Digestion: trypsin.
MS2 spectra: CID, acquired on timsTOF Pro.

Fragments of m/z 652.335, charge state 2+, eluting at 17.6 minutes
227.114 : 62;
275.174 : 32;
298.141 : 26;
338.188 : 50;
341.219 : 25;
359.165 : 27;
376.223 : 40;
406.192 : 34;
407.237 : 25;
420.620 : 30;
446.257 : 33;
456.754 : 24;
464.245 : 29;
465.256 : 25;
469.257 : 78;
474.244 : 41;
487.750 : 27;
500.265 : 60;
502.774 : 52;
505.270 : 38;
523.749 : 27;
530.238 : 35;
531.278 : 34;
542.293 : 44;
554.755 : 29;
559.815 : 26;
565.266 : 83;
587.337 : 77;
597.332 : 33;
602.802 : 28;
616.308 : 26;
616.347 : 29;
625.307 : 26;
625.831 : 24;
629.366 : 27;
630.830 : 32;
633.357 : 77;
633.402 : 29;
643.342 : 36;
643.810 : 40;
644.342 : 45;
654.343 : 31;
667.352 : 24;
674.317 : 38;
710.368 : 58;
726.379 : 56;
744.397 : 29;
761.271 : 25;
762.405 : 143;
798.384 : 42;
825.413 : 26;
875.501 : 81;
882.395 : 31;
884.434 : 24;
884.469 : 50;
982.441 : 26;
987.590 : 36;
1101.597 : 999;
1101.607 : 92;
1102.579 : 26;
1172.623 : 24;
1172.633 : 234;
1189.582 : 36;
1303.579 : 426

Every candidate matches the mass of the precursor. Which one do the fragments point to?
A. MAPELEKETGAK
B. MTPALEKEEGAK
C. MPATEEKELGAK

(A)

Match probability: 0.99
Peak annotations: y3 at 275.174, int. APE at 298.141, y4 at 376.223, y9 2+ at 502.774, y5 at 505.270, y10-H2O 2+ at 542.293, int. PELEK at 597.332, y6-NH3 at 616.347, y6 at 633.357, parent-H2O 2+ at 643.342, parent-NH3 2+ at 643.810, y7-H2O at 744.397, y7 at 762.405, y8 at 875.501, y10 at 1101.597, y11 at 1172.623